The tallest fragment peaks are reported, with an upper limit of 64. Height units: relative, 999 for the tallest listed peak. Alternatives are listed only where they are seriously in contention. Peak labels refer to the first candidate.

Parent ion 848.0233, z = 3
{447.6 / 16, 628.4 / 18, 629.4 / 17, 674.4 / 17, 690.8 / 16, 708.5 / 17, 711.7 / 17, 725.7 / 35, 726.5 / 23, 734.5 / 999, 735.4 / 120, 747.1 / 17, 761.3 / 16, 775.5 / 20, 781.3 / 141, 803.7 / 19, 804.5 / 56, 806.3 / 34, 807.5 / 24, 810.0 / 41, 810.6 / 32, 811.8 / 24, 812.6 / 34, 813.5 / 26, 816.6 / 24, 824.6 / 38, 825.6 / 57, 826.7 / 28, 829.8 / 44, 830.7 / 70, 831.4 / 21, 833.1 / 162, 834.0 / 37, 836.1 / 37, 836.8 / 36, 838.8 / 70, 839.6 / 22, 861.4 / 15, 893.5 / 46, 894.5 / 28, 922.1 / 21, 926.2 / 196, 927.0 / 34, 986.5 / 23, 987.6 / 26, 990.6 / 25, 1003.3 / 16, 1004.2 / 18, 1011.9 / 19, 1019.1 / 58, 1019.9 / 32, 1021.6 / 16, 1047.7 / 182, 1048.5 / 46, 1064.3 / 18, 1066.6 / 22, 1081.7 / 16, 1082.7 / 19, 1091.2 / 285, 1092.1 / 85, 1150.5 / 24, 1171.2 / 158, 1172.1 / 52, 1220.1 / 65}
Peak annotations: [(893.5, "y7"), (833.1, "y14(2+)"), (926.2, "y15(2+) +W"), (990.6, "y16(2+) +E"), (1019.1, "y17(2+) +G"), (1047.7, "y18(2+) +G"), (1091.2, "y19(2+) +S"), (1171.2, "y20(2+) +C(cam)"), (781.3, "y20(3+)"), (894.5, "y7+i")]
Match: NSC(cam)SGGEWGGEERDQPEFPFEK 99%
Monoisotopic mass: 2541.0503 Da
Matched intensity: 32%
Cleavages seen: 8 of 21
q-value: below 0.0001
Measured neutral mass: 2541.048 Da
Residues the ladder does not order: N1-S2, G9-Q15, P16-K22

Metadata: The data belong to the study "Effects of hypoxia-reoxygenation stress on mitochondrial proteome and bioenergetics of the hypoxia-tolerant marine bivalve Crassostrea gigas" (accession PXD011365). The sample was taken from Magallana gigas. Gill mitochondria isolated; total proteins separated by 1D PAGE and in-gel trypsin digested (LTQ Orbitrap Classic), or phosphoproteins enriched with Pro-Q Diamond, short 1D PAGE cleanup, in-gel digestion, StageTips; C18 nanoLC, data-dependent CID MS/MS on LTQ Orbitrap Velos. Protease used: trypsin. MS2 resolution: low (0.5 m/z tolerance).